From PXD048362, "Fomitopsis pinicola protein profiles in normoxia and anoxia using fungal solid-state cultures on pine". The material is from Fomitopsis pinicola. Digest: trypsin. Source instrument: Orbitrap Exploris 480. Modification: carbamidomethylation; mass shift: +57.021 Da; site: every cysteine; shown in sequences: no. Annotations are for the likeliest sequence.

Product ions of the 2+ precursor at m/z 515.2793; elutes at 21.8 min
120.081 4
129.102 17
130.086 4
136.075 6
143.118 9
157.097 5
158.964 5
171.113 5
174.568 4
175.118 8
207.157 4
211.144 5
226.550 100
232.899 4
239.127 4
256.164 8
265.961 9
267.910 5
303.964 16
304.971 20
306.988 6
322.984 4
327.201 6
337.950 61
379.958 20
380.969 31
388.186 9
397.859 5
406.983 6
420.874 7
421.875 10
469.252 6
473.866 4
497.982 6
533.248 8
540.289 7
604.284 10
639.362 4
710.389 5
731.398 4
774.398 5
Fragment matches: 129.10 is a2 | 157.10 is b2 | 175.12 is y1 | 256.16 is b3 | 327.20 is b4 | 469.25 is y5-CH4SO | 533.25 is y5 | 540.29 is y6-CH4SO | 604.28 is y6 | 710.39 is y8-CH4SO
Peptide: GVVAVAGGM(ox)PR
Confidence: 0.90
PTMs: oxidation on M9; Mass error: +0.3 ppm; Protein: ClpP/crotonase (FOMPIDRAFT_1142360, S8FQA6); Location: 130-140; Residues the ladder does not order: G1-V2, G7-P10